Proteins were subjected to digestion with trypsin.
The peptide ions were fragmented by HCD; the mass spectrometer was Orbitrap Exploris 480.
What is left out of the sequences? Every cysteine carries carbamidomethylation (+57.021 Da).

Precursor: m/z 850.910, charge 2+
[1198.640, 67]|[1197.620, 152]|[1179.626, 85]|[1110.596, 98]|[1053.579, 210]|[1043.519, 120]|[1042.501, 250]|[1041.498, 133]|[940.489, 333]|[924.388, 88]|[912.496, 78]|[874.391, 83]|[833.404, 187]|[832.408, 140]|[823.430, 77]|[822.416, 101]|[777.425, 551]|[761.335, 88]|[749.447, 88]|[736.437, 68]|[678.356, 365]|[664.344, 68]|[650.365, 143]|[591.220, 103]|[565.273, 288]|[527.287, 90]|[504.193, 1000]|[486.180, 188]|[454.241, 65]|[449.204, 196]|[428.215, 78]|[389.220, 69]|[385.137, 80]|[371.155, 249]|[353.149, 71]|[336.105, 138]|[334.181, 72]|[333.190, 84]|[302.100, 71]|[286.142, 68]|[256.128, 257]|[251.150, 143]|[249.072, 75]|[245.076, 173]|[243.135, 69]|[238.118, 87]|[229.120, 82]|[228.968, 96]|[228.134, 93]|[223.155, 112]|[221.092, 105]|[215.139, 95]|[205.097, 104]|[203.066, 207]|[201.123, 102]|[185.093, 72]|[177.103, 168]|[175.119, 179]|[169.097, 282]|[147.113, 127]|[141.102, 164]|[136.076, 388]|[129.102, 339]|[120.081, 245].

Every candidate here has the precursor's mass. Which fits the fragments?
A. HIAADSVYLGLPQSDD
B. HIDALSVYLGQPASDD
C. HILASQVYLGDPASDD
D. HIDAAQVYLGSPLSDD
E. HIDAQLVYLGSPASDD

Answer E: HIDAQLVYLGSPASDD. Count the b and y ions that match: 3 for A, 5 for B, 7 for C, 3 for D and 15 for E.

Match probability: 0.99
Assignments:
ion	m/z
y2	249.072
y3	336.105
y5	504.193
y6	591.220
y8	761.335
y9	924.388
b2	251.150
b5	565.273
b6	678.356
b7	777.425
b8	940.489
b9	1053.579
b9++	527.287
b10	1110.596
b11	1197.620
y5-H2O	486.180
b11-H2O	1179.626
a2	223.155
a6	650.365
a8	912.496
PA-CO internal	141.102
PA internal	169.097
SP internal	185.093
ID-CO internal	201.123
SD internal	203.066
ID internal	229.120
SPA-H2O internal	238.118
SPA internal	256.128
PASD internal	371.155
IDAQ internal	428.215
imm(Y)	136.076